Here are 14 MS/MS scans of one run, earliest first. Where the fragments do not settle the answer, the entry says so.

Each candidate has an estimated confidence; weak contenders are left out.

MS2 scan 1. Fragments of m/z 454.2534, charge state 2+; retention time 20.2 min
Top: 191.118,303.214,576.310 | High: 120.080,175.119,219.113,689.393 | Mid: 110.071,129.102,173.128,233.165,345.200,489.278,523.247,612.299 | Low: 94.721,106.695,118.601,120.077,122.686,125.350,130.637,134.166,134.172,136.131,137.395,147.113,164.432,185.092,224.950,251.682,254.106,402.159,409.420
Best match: AFISADKR 99%
Theoretical neutral mass: 906.4923 Da | Precursor mass error: -0.1 ppm | Protein: Hypothetical lipoprotein (Fjoh_1920, A5FIL4) | Precursor neutral mass: 906.492 Da | Order not fixed by the main ion series: A1-F2, A5-D6
Assignments: 175.119 y1; 303.214 y2; 489.278 y4; 576.310 y5; 689.393 y6; 345.200 y6^2; 219.113 b2; 191.118 a2; 120.080 F immonium

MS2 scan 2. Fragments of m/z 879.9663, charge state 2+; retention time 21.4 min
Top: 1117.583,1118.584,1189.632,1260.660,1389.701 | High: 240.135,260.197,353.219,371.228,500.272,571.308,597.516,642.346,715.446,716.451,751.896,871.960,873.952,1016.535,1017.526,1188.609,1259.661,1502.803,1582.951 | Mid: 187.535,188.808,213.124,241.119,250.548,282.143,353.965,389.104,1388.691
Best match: KEIEAATADDKNNVLK 90%
Theoretical neutral mass: 1757.9159 Da | Precursor mass error: +1.2 ppm | Protein: Glycine dehydrogenase (decarboxylating) (gcvP, A5FMT0) | Precursor neutral mass: 1757.918 Da | Order not fixed by the main ion series: K1-I3, A8-D10, K11-V14, L15-K16
Assignments: 260.197 y2; 715.446 y6; 1016.535 y9; 1117.583 y10; 1259.661 y12; 1388.691 y13; 371.228 b3; 500.272 b4; 571.308 b5; 642.346 b6; 240.135 b2-H2O; 241.119 b2-NH3; 353.219 b3-H2O; 1118.584 y10 isotope

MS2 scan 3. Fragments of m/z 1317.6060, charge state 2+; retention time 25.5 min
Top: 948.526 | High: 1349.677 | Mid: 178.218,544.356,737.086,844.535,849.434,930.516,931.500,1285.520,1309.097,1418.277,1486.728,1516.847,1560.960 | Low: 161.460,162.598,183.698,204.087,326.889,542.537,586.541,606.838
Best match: AENHEFSFEGHPNNTTYDQLKR 60%
Precursor neutral mass: 2633.197 Da
Assignments: 544.356 y4; 1349.677 y11; 1486.728 y12; 1285.520 b11; 1309.097 precursor-NH3^2

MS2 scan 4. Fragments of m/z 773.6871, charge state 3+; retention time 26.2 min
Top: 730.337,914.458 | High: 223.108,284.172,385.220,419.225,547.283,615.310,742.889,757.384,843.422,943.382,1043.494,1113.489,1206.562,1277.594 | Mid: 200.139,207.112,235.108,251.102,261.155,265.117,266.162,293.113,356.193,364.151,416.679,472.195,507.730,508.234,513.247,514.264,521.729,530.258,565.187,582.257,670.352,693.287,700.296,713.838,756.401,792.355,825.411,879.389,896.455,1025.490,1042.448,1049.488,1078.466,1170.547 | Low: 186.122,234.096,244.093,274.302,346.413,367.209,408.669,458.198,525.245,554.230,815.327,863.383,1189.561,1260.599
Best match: SYKSSM(+15.99)DQVAYEALDTETHK 99%
Theoretical neutral mass: 2318.0373 Da | Precursor mass error: +1.0 ppm | Protein: Lipid/polyisoprenoid-binding YceI-like domain-containing protein (Fjoh_1781, A5FJ05) | Precursor neutral mass: 2318.039 Da | Order not fixed by the main ion series: S1-Y2, K3-M6, H19-K20
Assignments: 284.172 y2; 385.220 y3; 514.264 y4; 615.310 y5; 730.337 y6; 843.422 y7; 914.458 y8; 1043.494 y9; 1206.562 y10; 1277.594 y11; 251.102 b2; 700.296 b6; 815.327 b7; 943.382 b8; 472.195 b8^2; 1042.448 b9; 521.729 b9^2; 1113.489 b10; 266.162 y2-H2O; 367.209 y3-H2O; 825.411 y7-H2O; 896.455 y8-H2O; 1025.490 y9-H2O; 513.247 y9-H2O^2; 879.389 b8-CH4SO; 1049.488 b10-CH4SO; 1078.466 b19-NH3^2; 223.108 a2; 207.112 int. AY-CO; 235.108 int. AY; 244.093 int. DQ; 265.117 int. YE-CO; 293.113 int. YE; 364.151 int. AYE

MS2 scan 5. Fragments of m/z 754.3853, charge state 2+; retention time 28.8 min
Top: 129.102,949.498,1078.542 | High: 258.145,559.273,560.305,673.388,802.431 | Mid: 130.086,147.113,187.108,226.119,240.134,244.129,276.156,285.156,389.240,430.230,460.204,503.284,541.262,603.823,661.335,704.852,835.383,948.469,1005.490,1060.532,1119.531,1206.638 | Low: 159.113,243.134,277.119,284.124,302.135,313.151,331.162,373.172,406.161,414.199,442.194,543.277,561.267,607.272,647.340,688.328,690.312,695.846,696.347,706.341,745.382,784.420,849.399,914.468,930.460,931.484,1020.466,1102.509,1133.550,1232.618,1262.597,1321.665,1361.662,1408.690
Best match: VSDKEFEIGNIEK 99%
Theoretical neutral mass: 1506.7566 Da | Precursor mass error: -0.4 ppm | Protein: Uncharacterized protein (Fjoh_3246, A5FEV3) | Precursor neutral mass: 1506.756 Da | Order not fixed by the main ion series: none
Assignments: 147.113 y1; 276.156 y2; 389.240 y3; 503.284 y4; 560.305 y5; 673.388 y6; 802.431 y7; 949.498 y8; 1078.542 y9; 1206.638 y10; 603.823 y10^2; 1321.665 y11; 661.335 y11^2; 1408.690 y12; 704.852 y12^2; 187.108 b2; 302.135 b3; 430.230 b4; 559.273 b5; 706.341 b6; 835.383 b7; 948.469 b8; 1005.490 b9; 1119.531 b10; 1232.618 b11; 1361.662 b12; 129.102 y1-H2O; 130.086 y1-NH3; 258.145 y2-H2O; 543.277 y5-NH3; 784.420 y7-H2O; 931.484 y8-H2O; 1060.532 y9-H2O; 695.846 y12-H2O^2; 284.124 b3-H2O; 541.262 b5-H2O; 688.328 b6-H2O; 930.460 b8-H2O; 1102.509 b10-NH3; 159.113 a2; 745.382 precursor-H2O^2; 243.134 int. EI; 244.129 int. DK; 277.119 int. EF; 285.156 int. IGN; 313.151 int. SDK-H2O; 331.162 int. SDK; 373.172 int. DKE; 406.161 int. EFE; 414.199 int. EIGN; 460.204 int. SDKE; 696.347 y12-H2O^2 isotope

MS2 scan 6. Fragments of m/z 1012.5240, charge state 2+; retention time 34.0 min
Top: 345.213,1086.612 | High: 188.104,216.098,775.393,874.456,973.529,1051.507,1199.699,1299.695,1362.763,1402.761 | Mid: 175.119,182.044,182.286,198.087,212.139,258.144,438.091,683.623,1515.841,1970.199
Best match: M(+15.99)KEEQYLLVVNASNIEK 90%
Theoretical neutral mass: 2023.0296 Da | Precursor mass error: +1.9 ppm | Protein: Aminomethyltransferase (gcvT, A5FGS9) | Precursor neutral mass: 2023.033 Da | Order not fixed by the main ion series: M1-Q5, N11-K17
Assignments: 775.393 y7; 874.456 y8; 973.529 y9; 1086.612 y10; 1199.699 y11; 1362.763 y12; 1051.507 b8; 258.144 y2-H2O; 212.139 b2-CH4SO; 1299.695 b11-CH4SO

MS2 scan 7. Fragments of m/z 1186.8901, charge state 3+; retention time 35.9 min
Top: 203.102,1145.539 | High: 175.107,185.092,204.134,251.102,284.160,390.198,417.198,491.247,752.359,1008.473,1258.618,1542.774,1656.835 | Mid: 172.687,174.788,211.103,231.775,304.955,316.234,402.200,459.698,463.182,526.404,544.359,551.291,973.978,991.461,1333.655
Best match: TTVDYSYGNSANQIQM(+15.99)LNGQVLHQQNFTGEGK 90%
Theoretical neutral mass: 3557.6481 Da | Precursor mass error: +0.1 ppm | Protein: Peptidase S8 and S53, subtilisin, kexin, sedolisin (Fjoh_2389, A5FHB0) | Precursor neutral mass: 3557.648 Da | Order not fixed by the main ion series: V3-D4, Y5-N18, G19-V21, N26-F27, G29-E30, G31-K32
Assignments: 204.134 y2; 390.198 y4; 491.247 y5; 752.359 y7; 1008.473 y9; 1145.539 y10; 1258.618 y11; 1542.774 y14; 203.102 b2; 417.198 b4; 185.092 b2-H2O; 284.160 b3-H2O; 175.107 a2; 251.102 int. YS

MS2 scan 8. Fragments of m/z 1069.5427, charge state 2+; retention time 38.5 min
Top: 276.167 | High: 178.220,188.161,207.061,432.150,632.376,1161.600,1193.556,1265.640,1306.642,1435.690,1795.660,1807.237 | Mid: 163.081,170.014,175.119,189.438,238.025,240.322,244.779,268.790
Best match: KFLNSIELC(+57.02)SLSANIGDTR 90%
Theoretical neutral mass: 2137.0838 Da | Precursor mass error: -6.0 ppm | Protein: O-succinylhomoserine sulfhydrylase (metZ, A5FJU8) | Precursor neutral mass: 2137.071 Da | Order not fixed by the main ion series: K1-F2, L3-I6, C9-T18
Assignments: 175.119 y1; 1193.556 y11; 1306.642 y12; 1435.690 y13; 276.167 b2

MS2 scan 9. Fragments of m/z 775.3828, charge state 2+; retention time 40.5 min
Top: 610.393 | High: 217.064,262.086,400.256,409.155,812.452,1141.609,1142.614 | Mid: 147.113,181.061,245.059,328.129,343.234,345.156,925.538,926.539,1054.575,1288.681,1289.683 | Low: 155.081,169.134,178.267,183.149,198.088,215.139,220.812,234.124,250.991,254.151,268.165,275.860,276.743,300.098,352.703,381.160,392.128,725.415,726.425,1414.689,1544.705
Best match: M(+15.99)NFSELSDPLGPVK 99%
Theoretical neutral mass: 1548.7494 Da | Precursor mass error: +1.1 ppm | Protein: VWFA domain-containing protein (Fjoh_2058, A5FI82) | Precursor neutral mass: 1548.751 Da | Order not fixed by the main ion series: M1-N2, P9-L10, P12-V13
Assignments: 147.113 y1; 343.234 y3; 400.256 y4; 610.393 y6; 725.415 y7; 812.452 y8; 925.538 y9; 1054.575 y10; 1141.609 y11; 1288.681 y12; 262.086 b2; 409.155 b3; 198.088 b2-CH4SO; 245.059 b2-NH3; 345.156 b3-CH4SO; 392.128 b3-NH3; 381.160 a3; 155.081 int. GP; 254.151 int. GPV; 268.165 int. PLG; 926.539 y9 isotope

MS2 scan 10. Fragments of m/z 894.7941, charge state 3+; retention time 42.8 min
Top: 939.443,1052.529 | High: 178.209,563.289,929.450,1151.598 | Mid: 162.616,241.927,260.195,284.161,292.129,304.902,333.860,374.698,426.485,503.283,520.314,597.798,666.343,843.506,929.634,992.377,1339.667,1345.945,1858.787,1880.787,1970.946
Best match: VTTPPYAHSYLLTSVLSADYQDLK 90%
Theoretical neutral mass: 2681.3588 Da | Precursor mass error: +0.6 ppm | Protein: Uncharacterized protein (Fjoh_0601, A5FMD1) | Precursor neutral mass: 2681.360 Da | Order not fixed by the main ion series: V1-L12, T13-S14, S17-D19, Q21-D22, L23-K24
Assignments: 260.195 y2; 503.283 y4; 666.343 y5; 939.443 y8; 1052.529 y9; 1151.598 y10; 1339.667 y12; 284.161 b3-H2O; 292.129 int. YQ

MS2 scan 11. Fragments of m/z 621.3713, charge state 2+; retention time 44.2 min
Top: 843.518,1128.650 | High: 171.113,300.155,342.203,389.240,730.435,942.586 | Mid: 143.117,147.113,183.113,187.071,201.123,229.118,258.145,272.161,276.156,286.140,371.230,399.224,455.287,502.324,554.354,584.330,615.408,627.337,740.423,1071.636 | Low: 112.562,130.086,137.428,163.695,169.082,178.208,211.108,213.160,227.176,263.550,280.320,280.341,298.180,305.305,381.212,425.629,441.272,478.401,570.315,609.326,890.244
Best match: IGEVLDLIIEK 99%
Theoretical neutral mass: 1240.7279 Da | Precursor mass error: +0.2 ppm | Protein: Phosphate acetyltransferase (Fjoh_3529, A5FE25) | Precursor neutral mass: 1240.728 Da | Order not fixed by the main ion series: none
Assignments: 147.113 y1; 276.156 y2; 389.240 y3; 502.324 y4; 615.408 y5; 730.435 y6; 843.518 y7; 942.586 y8; 1071.636 y9; 1128.650 y10; 171.113 b2; 300.155 b3; 399.224 b4; 627.337 b6; 740.423 b7; 130.086 y1-NH3; 258.145 y2-H2O; 371.230 y3-H2O; 381.212 b4-H2O; 609.326 b6-H2O; 143.117 a2; 272.161 a3; 187.071 int. GE; 201.123 int. EV-CO; 211.108 int. EV-H2O; 213.160 int. VL; 227.176 int. LI; 229.118 int. EV; 286.140 int. GEV; 342.203 int. EVL; 441.272 int. VLDL; 455.287 int. LDLI

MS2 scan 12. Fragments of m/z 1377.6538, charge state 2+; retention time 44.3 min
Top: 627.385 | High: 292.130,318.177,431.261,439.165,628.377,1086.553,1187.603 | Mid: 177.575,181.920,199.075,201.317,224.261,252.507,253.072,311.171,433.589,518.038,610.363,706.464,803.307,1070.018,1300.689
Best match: AGYM(+15.99)PVNFLTDNDITGGNSGSPVLNGK 90%
Theoretical neutral mass: 2753.2967 Da | Precursor mass error: -1.3 ppm | Protein: Dipeptidyl-peptidase (Fjoh_0416, A5FMW8) | Precursor neutral mass: 2753.293 Da | Order not fixed by the main ion series: A1-Y3, P5-D13, G16-S21, P22-V23, N25-K27
Assignments: 318.177 y3; 431.261 y4; 627.385 y6; 1086.553 y12; 1187.603 y13; 1300.689 y14; 292.130 b3; 439.165 b4; 610.363 y6-NH3; 311.171 int. PVN

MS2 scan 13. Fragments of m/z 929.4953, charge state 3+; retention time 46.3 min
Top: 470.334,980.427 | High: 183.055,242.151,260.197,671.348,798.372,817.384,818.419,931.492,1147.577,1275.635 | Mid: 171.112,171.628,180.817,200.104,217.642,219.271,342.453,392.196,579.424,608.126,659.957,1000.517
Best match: SRNEAIFLSEQPFNLNDEIVPLIK 90%
Theoretical neutral mass: 2785.4650 Da | Precursor mass error: -0.3 ppm | Protein: Nucleoid-associated protein (Fjoh_4924, A5FA46) | Precursor neutral mass: 2785.464 Da | Order not fixed by the main ion series: S1-I6, S9-E10, P12-V20, P21-L22, I23-K24
Assignments: 260.197 y2; 470.334 y4; 671.348 b6; 818.419 b7; 931.492 b8; 1147.577 b10; 1275.635 b11; 1000.517 b9-H2O

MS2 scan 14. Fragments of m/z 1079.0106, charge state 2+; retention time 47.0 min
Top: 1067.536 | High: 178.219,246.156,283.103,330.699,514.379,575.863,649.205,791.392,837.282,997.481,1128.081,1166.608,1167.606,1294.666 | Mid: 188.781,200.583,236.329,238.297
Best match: ENGAETNFQVIYDTLTDAR 90%
Theoretical neutral mass: 2156.0022 Da | Precursor mass error: +2.1 ppm | Protein: Uncharacterized protein (Fjoh_2067, A5FI73) | Precursor neutral mass: 2156.007 Da | Order not fixed by the main ion series: E1-F8, I11-Y12, D13-D17, A18-R19
Assignments: 246.156 y2; 791.392 y7; 1067.536 y9; 1166.608 y10; 1294.666 y11; 283.103 b3-H2O; 1167.606 y10 isotope

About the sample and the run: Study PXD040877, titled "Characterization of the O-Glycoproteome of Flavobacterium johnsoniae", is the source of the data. Sample source (organism): Flavobacterium johnsoniae UW101. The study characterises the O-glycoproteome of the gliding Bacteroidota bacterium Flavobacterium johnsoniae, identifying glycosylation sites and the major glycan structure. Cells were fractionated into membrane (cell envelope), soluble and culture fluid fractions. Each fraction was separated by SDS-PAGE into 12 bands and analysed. Conditions of this sample: strain: UW101; extract: SDS-PAGE gel bands, trypsin digest. Digested with trypsin. MS used: Orbitrap Fusion Lumos.